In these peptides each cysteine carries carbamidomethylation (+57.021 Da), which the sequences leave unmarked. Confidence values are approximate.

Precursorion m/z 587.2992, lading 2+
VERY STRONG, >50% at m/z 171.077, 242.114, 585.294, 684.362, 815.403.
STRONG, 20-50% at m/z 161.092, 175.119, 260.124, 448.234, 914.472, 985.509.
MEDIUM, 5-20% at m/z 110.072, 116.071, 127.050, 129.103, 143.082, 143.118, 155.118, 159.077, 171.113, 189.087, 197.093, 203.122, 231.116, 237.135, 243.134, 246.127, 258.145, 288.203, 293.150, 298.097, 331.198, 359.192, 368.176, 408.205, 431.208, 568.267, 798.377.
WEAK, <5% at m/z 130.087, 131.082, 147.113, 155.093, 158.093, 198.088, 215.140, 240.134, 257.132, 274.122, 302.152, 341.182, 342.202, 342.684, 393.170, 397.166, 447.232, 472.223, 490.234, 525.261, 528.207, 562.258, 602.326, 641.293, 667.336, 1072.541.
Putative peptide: TSAVMVHCLR
Estimated confidence: firm, 99%
Share of listed intensity explained: 86%; Source protein: Carboxylesterase 1D (Ces1d, Q8VCT4); Location: 277-286; Termini: one end was not made by the enzyme; Residues the ladder does not order: none
Peak annotations: 815.403: y_6 | 242.114: b_3-H2O | 585.294: y_4 | 171.077: b_2-H2O | 684.362: y_5 | 260.124: b_3 | 914.472: y_7 | 448.234: y_3 | 175.119: y_1 | 985.509: y_8 | 161.092: a_2 | 189.087: b_2 | 110.072: imm. H | 143.118: int AV-CO | 203.122: int VM-CO | 568.267: y_4-NH3 | 359.192: b_4 | 298.097: int HC | 331.198: a_4 | 368.176: int MVH | 431.208: y_3-NH3 | 288.203: y_2 | 258.145: int SAV | 159.077: int SA | 237.135: int VH | 408.205: y_6²⁺ | 231.116: int VM | 171.113: int AV | 246.127: int CL-CO | 798.377: y_6-NH3 | 341.182: b_4-H2O | 1072.541: y_9 | 131.082: int SA-CO | 528.207: int MVHC | 667.336: y_5-NH3 | 158.093: y_1-NH3 | 397.166: int VHC | 240.134: int SAV-H2O | 302.152: int AVM | 342.684: y_5²⁺ | 274.122: int CL | 472.223: b_5-H2O | 490.234: b_5

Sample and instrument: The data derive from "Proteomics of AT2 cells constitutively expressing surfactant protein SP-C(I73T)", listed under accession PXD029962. Derived from Mus musculus. Experimental condition: strain: C57BL/6J; material: isolated lung alveolar type 2 cells; genotype: Sftpc I73T knock-in (I73T/CreERT). Proteolysis was carried out with trypsin. The measurements used Q Exactive HF as the mass spectrometer and HCD for fragmentation.